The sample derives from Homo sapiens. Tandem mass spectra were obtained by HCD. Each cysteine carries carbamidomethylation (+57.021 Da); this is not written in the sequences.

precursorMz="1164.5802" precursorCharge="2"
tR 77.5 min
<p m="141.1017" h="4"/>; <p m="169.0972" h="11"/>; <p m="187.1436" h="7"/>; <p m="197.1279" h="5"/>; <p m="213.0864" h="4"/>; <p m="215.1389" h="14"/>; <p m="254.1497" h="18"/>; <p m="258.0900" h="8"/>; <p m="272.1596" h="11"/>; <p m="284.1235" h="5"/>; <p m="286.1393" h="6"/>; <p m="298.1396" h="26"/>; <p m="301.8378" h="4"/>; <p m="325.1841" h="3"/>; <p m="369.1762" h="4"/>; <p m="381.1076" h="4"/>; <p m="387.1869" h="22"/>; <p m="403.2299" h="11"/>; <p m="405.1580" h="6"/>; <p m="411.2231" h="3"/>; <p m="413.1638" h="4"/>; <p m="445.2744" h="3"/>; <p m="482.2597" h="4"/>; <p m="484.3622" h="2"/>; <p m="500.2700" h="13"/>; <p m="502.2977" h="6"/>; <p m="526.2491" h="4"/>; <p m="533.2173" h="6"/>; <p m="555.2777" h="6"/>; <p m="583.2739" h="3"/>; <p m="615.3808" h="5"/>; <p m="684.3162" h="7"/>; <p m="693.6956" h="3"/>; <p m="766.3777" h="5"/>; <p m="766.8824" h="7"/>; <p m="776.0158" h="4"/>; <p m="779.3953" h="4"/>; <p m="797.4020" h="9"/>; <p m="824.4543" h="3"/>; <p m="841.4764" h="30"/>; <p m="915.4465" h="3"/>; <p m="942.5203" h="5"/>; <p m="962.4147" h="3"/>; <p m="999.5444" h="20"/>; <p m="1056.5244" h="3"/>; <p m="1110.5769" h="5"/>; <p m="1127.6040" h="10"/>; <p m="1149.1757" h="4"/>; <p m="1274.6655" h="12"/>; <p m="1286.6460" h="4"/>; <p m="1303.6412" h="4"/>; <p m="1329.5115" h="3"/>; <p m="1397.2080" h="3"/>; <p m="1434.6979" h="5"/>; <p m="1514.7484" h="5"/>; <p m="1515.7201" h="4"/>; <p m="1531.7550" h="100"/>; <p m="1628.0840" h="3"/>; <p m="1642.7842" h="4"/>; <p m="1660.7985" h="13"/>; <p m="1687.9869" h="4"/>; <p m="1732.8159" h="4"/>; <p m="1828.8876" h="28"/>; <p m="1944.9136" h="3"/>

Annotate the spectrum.
internal PA-CO 141.1017; internal PA 169.0972; a2 187.1436; b2-H2O 197.1279; internal DP 213.0864; b2 215.1389; b3-H2O 254.1497; internal PC 258.0900; b3 272.1596; internal DPA 284.1235; internal GLD 286.1393; internal PAE 298.1396; internal TGLD 387.1869; y3 403.2299; internal PCF 405.1580; internal DPAE 413.1638; b5-H2O 482.2597; b5 500.2700; y4 502.2977; internal PCFQ 533.2173; y5 615.3808; y13 2+ 766.3777; y13 2+ iso1 766.8824; b8-H2O 779.3953; b8 797.4020; y7-NH3 824.4543; y7 841.4764; y8 942.5203; y9 999.5444; y10-NH3 1110.5769; y10 1127.6040; y11 1274.6655; y12 1434.6979; y13 1531.7550; y14-H2O 1642.7842; y14 1660.7985; y16 1828.8876

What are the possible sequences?
ITGLDPAEPCFQGTPELVRLD 0.98

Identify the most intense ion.
m/z 1531.7550 is y13: the last 13 residues (PCFQGTPELVRLD), charge 1+.

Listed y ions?
y3, y4, y5, y7, y8, y9, y10, y11, y12, y13, y14 and y16.